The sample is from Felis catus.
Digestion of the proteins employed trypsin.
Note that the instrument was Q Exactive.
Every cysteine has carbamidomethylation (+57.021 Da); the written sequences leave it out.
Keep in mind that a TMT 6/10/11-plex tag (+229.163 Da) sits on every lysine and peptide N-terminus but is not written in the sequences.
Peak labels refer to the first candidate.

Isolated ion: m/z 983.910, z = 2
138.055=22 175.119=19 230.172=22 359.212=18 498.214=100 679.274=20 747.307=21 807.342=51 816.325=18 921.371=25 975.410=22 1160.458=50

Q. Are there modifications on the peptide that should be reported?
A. No, there is none to report.

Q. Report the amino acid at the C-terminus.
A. Arginine, i.e. R.

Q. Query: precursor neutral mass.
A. 1965.805 Da, obtained as 2 × (m/z − 1.00728).

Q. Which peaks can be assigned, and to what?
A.
m/z 175.12: y1
m/z 230.17: whole tag
m/z 359.21: b1
m/z 498.21: y3
m/z 679.27: b3
m/z 807.34: y6
m/z 816.33: b4
m/z 921.37: y7
m/z 975.41: p-NH3²⁺
m/z 1160.46: b7

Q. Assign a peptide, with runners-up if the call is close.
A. ECCHTENPPDCYR (99%)

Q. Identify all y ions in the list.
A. y1, y3, y6 and y7.

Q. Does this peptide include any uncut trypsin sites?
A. Missed sites: 0.